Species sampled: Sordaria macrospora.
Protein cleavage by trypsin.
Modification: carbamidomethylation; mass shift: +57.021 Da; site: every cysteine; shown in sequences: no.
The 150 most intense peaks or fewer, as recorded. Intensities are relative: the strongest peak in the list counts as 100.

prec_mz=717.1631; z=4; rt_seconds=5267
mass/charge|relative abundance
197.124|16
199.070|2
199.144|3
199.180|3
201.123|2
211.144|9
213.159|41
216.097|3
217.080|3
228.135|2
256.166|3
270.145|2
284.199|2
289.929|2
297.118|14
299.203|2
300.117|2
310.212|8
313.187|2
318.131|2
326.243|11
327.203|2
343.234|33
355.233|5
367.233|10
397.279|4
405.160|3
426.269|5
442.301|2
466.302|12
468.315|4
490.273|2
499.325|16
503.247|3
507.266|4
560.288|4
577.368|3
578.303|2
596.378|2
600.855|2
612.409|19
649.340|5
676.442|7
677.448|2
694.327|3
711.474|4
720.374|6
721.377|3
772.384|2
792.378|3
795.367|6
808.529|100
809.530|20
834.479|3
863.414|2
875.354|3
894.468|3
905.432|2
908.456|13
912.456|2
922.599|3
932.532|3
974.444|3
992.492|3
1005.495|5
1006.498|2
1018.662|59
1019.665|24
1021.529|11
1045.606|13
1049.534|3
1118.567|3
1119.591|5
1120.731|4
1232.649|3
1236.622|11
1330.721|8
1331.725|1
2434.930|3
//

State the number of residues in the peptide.
The peptide is 30 residues long.

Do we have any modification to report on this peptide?
None to report.

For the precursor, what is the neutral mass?
2864.623 Da, which is the difference m/z − 1.00728 multiplied by 4.

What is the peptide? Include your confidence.
1) VIIAAAGGAAHLPGMISSETPLPVIGVPVK | almost certain, 99%

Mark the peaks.
199.070 (SE-H2O internal), 201.123 (IS internal), 211.144 (LP internal), 213.159 (b2), 217.080 (SE internal), 256.166 (IAA internal), 300.117 (SET-H2O internal), 310.212 (LPV internal), 318.131 (SET internal), 326.243 (b3), 327.203 (IAAA internal), 343.234 (y3), 367.233 (PVIG internal), 397.279 (b4), 405.160 (SSET internal), 442.301 (y4), 466.302 (PVIGV internal), 468.315 (b5), 499.325 (y5), 577.368 (PLPVIG internal), 596.378 (b7), 612.409 (y6), 711.474 (y7), 808.529 (y8), 809.530 (y8 13C), 932.532 (b11), 1018.662 (y10), 1019.665 (y10 13C), 1045.606 (b12), 1330.721 (b15), 1331.725 (b15 13C)

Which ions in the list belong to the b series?
b2, b3, b4, b5, b7, b11, b12 and b15.

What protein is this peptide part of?
Phosphoribosylaminoimidazole carboxylase (SMACR_02914, A0A8S9A0F3), residues 516 to 545.

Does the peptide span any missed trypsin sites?
Zero missed sites.